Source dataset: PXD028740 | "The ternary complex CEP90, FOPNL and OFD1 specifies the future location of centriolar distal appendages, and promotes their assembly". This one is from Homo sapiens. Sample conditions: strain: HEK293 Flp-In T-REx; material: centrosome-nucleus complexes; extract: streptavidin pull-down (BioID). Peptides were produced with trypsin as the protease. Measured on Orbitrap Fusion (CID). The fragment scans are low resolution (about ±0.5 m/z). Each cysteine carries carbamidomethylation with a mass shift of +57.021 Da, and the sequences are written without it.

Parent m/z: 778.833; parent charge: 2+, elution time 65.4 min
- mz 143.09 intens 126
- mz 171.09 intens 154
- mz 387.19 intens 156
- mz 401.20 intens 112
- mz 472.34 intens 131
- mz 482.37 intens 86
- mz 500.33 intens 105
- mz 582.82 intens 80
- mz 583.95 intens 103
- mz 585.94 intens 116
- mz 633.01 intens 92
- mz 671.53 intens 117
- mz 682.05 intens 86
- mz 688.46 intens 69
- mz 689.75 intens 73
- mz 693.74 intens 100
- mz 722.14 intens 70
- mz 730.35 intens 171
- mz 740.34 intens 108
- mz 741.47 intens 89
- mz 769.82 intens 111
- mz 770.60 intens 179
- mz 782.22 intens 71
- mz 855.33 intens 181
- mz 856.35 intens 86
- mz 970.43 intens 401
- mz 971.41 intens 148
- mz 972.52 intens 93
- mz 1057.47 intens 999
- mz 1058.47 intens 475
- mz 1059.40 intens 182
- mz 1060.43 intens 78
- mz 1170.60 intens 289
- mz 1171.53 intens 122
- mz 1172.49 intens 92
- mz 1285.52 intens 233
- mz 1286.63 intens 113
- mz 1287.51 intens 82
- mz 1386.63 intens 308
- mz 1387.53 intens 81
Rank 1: AVTDLSDDSDFDEK 0.99
Molecular formula: C64H97N15O30; Backbone bonds with an ion: 7 of 13; Source protein: Something about silencing protein 10 (UTP3, Q9NQZ2); Cleavage: one end was not made by the enzyme; Residues whose order the peaks leave open: A1-V2, S9-K14
Peak assignments:
1057.47: y9
1058.47: y9 13C
970.43: y8
1386.63: y12
1170.60: y10
1285.52: y11
855.33: y7
387.19: b4
171.09: b2
971.41: y8 13C
472.34: a5
143.09: a2
1171.53: y10 13C
585.94: y10²⁺
1286.63: y11 13C
769.82: precursor-H2O²⁺
740.34: y6
500.33: b5
693.74: y12²⁺
482.37: b5-H2O
856.35: y7 13C
1387.53: y12 13C